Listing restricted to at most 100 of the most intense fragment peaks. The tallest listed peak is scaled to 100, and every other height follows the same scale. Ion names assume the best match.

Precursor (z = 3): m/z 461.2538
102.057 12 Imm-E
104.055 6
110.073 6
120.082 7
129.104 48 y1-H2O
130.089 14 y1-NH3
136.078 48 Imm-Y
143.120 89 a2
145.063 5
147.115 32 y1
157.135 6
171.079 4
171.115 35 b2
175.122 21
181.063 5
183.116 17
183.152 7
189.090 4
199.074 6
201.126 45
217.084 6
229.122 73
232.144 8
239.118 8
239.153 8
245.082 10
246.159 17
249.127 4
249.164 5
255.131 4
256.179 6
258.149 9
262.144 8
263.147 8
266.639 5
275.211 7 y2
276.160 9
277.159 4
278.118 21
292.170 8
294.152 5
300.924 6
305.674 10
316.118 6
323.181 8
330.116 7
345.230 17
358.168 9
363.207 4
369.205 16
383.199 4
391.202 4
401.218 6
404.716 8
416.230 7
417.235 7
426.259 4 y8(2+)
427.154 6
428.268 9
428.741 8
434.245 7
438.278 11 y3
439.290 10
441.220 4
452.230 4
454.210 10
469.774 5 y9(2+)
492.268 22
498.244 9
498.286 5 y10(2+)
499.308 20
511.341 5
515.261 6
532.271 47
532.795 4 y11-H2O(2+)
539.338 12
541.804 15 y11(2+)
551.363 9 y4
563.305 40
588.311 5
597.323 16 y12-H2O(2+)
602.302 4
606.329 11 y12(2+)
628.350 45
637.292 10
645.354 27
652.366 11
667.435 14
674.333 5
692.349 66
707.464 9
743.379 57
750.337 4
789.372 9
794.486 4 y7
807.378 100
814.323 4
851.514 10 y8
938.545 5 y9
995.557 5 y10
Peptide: AVESGSGSGVIYKK
Probability: 99%
PTMs: none; Elemental formula: C60H100N16O21; Calculated mass: 1380.7249 Da; Backbone bonds with an ion: 10 of 13; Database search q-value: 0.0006; Protein match: Serine protease (CNY62_05420, A0A1D2LMJ5); Location: 144-157; Observed mass: 1380.740 Da; Order not shown by the fragments: A1-V2, S8-V10
Probable second peptide in the scan: IDEAM[+15.9949]VAR, 2+, precursor 460.74. Ions: y1 175.122, b2 229.122, y2 246.159, y3 345.230, b3 358.168, y4 492.268, y5 563.305, y6 692.349, y7 807.378

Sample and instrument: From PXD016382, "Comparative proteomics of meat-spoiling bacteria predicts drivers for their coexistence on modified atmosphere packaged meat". Experimental condition: material: bacterial cells; medium: meat simulation medium; time: exponential growth phase. Peptides were produced with trypsin as the protease. Mass spectrometer Q Exactive HF-X, fragmentation HCD.